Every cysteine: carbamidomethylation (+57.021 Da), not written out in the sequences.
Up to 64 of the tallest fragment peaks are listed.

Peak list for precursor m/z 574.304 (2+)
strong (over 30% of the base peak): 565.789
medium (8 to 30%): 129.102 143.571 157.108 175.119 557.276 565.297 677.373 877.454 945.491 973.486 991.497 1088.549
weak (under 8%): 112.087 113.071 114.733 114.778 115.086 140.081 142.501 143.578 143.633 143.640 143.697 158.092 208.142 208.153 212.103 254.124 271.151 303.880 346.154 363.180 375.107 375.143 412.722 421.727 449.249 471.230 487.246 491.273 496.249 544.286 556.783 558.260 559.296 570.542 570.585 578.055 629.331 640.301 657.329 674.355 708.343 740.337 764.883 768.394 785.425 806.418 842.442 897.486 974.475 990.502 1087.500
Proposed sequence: RNAESVKGMR (0.99)
Modified residues: none
Elemental formula: C45H82N18O15S
Theoretical neutral mass: 1146.5928 Da
Share of listed intensity explained: 71%
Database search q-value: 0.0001
Residues whose order the peaks leave open: none
Annotated peaks:
- 175.119: y1 +R
- 363.180: y3 +GM
- 491.273: y4 +K
- 677.373: y6 +SV
- 806.418: y7 +E
- 877.454: y8 +A
- 991.497: y9 +N
- 496.249: y9^2+
- 271.151: b2 +RN
- 471.230: b4 +AE
- 558.260: b5 +S
- 657.329: b6 +V
- 785.425: b7 +K
- 842.442: b8 +G
- 421.727: b8^2+
- 973.486: b9 +M
- 487.246: b9^2+
- 157.108: y1-H2O
- 158.092: y1-NH3
- 346.154: y3-NH3
- 974.475: y9-NH3
- 254.124: b2-NH3
- 640.301: b6-NH3
- 768.394: b7-NH3
- 412.722: b8-H2O^2+
- 629.331: a6
- 945.491: a9
- 565.297: prec-H2O^2+
- 565.789: prec-NH3^2+
- 112.087: imm R-NH3

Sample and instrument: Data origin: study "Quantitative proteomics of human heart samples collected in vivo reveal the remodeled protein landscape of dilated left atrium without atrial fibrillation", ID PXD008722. In terms of species, the sample is from Homo sapiens. The sample: material: right atrium biopsy; clinical group: mitral valve regurgitation; fraction: 2. Proteolysis was carried out with trypsin. Data were collected with HCD fragmentation on Q Exactive.